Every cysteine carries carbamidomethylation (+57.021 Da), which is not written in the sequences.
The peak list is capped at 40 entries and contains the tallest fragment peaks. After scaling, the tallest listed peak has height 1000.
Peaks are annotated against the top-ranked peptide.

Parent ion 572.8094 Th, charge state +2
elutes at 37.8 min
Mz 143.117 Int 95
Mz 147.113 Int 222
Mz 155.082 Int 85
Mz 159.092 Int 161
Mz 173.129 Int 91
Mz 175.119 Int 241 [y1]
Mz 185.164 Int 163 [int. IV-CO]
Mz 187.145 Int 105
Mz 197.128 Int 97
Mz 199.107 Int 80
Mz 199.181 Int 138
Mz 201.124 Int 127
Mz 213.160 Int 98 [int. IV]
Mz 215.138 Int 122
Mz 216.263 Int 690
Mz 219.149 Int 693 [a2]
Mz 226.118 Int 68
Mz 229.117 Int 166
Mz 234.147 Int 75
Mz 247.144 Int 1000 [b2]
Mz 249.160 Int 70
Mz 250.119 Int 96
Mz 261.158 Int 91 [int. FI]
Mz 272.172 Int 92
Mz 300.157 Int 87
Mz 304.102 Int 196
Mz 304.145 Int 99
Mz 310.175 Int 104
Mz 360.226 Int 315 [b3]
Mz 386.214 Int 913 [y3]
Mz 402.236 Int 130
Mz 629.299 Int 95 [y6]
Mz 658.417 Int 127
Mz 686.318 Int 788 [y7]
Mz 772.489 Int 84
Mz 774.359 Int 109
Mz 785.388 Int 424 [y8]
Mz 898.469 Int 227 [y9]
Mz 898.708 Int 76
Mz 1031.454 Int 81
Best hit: VFIVGGADPNR [99%]
Mods: none | Explained intensity: 58% | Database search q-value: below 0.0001 | Protein match: Rab9 effector protein with kelch motifs (RABEPK, Q5EA50) | Location: 50-60

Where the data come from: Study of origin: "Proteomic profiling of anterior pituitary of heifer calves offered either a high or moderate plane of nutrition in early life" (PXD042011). Organism of origin: Bos taurus. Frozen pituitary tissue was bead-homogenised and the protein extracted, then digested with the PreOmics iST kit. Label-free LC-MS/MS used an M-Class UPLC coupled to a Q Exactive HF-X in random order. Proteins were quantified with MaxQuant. Protease used: trypsin. The fragments were produced by HCD.